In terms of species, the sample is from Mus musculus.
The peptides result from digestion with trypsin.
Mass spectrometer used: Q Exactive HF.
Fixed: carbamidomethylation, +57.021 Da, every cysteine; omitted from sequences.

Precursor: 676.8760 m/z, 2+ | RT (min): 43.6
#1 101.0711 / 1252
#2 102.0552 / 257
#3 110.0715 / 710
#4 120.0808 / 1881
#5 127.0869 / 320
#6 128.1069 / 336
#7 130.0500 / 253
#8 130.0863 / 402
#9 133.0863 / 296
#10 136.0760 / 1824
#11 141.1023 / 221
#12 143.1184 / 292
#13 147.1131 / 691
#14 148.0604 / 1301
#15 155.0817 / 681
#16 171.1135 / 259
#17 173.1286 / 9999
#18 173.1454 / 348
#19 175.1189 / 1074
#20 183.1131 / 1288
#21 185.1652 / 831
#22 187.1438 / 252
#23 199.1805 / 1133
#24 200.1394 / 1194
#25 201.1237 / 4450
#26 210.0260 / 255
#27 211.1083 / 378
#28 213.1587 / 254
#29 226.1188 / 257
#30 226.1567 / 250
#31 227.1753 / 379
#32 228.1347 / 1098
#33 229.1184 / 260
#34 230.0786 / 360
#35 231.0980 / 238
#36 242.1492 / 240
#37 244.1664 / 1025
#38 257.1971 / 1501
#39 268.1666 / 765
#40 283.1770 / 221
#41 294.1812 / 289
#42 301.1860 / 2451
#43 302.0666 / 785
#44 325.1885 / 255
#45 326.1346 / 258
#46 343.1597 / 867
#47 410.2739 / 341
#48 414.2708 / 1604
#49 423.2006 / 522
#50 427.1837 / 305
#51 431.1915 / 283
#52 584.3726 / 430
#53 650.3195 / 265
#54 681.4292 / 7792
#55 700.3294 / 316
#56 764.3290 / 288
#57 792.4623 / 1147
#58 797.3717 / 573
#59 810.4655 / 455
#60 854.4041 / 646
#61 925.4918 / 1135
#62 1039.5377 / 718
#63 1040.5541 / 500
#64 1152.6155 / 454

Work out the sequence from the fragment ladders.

Precursor (2+) at m/z 676.8760: neutral mass 1351.737 Da.

y series | from C-terminus | start H2O + H+ (19.018):
y1 147.1131: +128.0953 = K
y2 244.1664: +97.0533 = P
y3 301.1860: +57.0196 = G
y4 414.2708: +113.0848 = L/I
y6 584.3726: +170.1018 = a gap consistent with A + V, or G + L/I
y7 681.4292: +97.0566 = P
y8 810.4655: +129.0363 = E
y9 925.4918: +115.0263 = D
y10 1039.5377: +114.0459 = N
y11 1152.6155: +113.0778 = L/I
Taking the last y ion from MH+ leaves 200.13 = a gap consistent with L/I + S, or T + V

Sequence with mass gaps: {200.13}LNDEP{170.1018}LGPK. Each L may be isoleucine.

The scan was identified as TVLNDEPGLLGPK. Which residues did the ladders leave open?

200.13 Da is TV, whose residues add up to 200.116.
170.1018 Da is GL, whose residues add up to 170.106.
The whole peptide comes to 1351.735 Da, against 1351.737 measured.

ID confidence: very strong, 99%
Annotated peaks: a2+ 173.1286 | y7+ 681.4292 | b2+ 201.1237 | y3+ 301.1860 | y4+ 414.2708 | b2-H2O+ 183.1131 | int(LN-CO) 200.1394 | y8-H2O+ 792.4623 | y9+ 925.4918 | int(LL-CO) 199.1805 | int(LN) 228.1347 | y2+ 244.1664 | int(LND) 343.1597 | int(VL-CO) 185.1652 | int(PGL) 268.1666 | y10+ 1039.5377 | y1+ 147.1131 | int(PG) 155.0817 | y8+ 810.4655 | y11+ 1152.6155 | y6+ 584.3726 | y1-NH3+ 130.0863 | int(LL) 227.1753 | int(ND) 230.0786 | int(PG-CO) 127.0869 | int(GL-CO) 143.1184 | int(GL) 171.1135 | immonium E 102.0552 | int(VL) 213.1587 | y3-H2O+ 283.1770